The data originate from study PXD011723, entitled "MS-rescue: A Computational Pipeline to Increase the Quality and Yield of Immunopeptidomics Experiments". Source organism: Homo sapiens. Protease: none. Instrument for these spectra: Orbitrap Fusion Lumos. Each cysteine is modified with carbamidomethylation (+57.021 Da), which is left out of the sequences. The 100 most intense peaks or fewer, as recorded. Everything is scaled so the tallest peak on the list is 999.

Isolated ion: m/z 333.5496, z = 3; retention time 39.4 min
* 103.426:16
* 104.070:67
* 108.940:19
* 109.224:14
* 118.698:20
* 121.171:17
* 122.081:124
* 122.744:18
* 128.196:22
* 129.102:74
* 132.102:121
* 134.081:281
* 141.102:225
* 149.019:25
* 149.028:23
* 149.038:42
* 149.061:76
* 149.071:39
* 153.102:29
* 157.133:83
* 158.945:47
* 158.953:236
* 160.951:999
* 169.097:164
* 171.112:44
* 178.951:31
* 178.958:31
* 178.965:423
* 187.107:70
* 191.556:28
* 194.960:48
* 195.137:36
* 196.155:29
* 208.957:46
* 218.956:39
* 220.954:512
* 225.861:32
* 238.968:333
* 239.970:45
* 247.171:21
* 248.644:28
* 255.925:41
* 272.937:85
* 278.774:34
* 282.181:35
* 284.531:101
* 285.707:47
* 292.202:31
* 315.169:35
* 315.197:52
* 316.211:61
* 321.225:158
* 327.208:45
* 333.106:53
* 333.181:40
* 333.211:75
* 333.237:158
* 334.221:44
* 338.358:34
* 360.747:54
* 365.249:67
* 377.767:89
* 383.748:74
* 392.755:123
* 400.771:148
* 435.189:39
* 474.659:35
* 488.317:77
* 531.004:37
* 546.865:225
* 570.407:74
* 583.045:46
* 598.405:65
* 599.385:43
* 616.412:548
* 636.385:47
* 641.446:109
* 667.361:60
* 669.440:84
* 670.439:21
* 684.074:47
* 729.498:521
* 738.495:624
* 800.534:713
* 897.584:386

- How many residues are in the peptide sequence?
  9 amino acid residues.

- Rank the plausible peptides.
  TPAIKRSIL
How sure: firm, 99%

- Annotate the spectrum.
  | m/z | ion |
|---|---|
| 800.534 | y7 |
| 616.412 | y5 |
| 729.498 | y6 |
| 897.584 | y8 |
| 400.771 | y7++ |
| 132.102 | y1 |
| 488.317 | y4 |
| 365.249 | y6++ |
| 598.405 | y5-H2O |
| 171.112 | a2 |
| 599.385 | y5-NH3 |
| 282.181 | internal-PAI |

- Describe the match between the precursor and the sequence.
  Taking 333.5501 as the calculated m/z, the error equals -1.4 ppm.

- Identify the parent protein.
  Transcriptional activator Myb (MYB, P10242), residues 452 to 460.

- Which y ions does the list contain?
  y1, y4, y5, y6, y7 and y8.